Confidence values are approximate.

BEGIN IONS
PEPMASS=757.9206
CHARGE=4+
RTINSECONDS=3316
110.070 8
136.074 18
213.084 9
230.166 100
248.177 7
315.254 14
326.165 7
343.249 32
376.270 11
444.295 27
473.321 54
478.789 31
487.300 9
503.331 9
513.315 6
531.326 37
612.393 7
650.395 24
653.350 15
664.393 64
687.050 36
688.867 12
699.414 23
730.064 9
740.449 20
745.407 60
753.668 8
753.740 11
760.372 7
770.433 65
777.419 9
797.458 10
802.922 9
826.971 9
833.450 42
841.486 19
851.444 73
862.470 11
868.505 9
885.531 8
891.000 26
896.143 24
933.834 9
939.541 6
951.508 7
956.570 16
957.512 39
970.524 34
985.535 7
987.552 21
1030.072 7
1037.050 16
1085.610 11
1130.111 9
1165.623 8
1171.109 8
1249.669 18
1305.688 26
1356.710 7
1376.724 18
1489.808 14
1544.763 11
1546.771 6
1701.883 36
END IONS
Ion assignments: 376.27 -> y1 +K[+229.1629] | 473.32 -> y2 +P | 885.53 -> y6 | 956.57 -> y7 +A | 478.79 -> y7(2+) | 1085.61 -> y8 +E | 1305.69 -> y10 +GY | 653.35 -> y10(2+) | 1376.72 -> y11 +A | 688.87 -> y11(2+) | 1489.81 -> y12 +L | 745.41 -> y12(2+) | 802.92 -> y13(2+) +D | 1701.88 -> y14 +P | 851.44 -> y14(2+) | 1030.07 -> y15(2+) +K[+229.1629] | 687.05 -> y15(3+) | 730.06 -> y16(3+) +E | 1130.11 -> y17(2+) +A | 753.74 -> y17(3+) | 1165.62 -> y18(2+) +A | 777.42 -> y18(3+) | 1249.67 -> y20(2+) +PA | 833.45 -> y20(3+) | 896.14 -> y22(3+) +TS | 343.25 -> b1 +[+229.1629]-L | 444.30 -> b2 +T | 531.33 -> b3 +S | 699.41 -> b5 +PA | 841.49 -> b7 +AA | 970.52 -> b8 +E | 664.39 -> b9(2+) +K[+229.1629] | 770.43 -> b11(2+) +PD | 826.97 -> b12(2+) +L | 891.00 -> b14(2+) +AG | 1037.05 -> b16(2+) +YE | 612.39 -> y3-NH3 | 740.45 -> y5-NH3 | 868.51 -> y6-NH3 | 939.54 -> y7-NH3 | 513.32 -> b3-H2O | 315.25 -> a1 | 503.33 -> a3 | 753.67 -> precursor-NH3(4+) | 213.08 -> PD internal | 326.17 -> PDL internal | 487.30 -> EK[+229.1629] internal | 797.46 -> PAAAEK[+229.1629] internal | 136.07 -> imm Y | 230.17 -> whole tag
Ranking:
  [+229.1629]-LTSPAAAEK[+229.1629]PDLAGYEAQGARPK[+229.1629] | secure
Modified residues: a TMT 6/10/11-plex tag on the N-terminus, a TMT 6/10/11-plex tag on K9 and a TMT 6/10/11-plex tag on K23; Mass error: -14.1 ppm; Matched intensity: 87%; Bonds covered: 18 of 22; Source protein: G-protein-signaling modulator 1 (Gpsm1, Q6IR34); Location: 382-404; Protein's organism: Mus musculus; Neutral mass: 3027.653 Da; Order not shown by the fragments: P4-A5, Q18-R21

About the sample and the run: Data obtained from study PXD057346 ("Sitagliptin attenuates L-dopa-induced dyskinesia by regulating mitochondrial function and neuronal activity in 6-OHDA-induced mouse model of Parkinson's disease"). The material is from Mus musculus. Sample details: run type: fraction series; material: striatum; mixed conditions: vehicle + L-dopa and sitagliptin + L-dopa; fraction: fraction 07. enzyme=trypsin. MS instrument: Orbitrap Exploris 240 | fragmentation: HCD.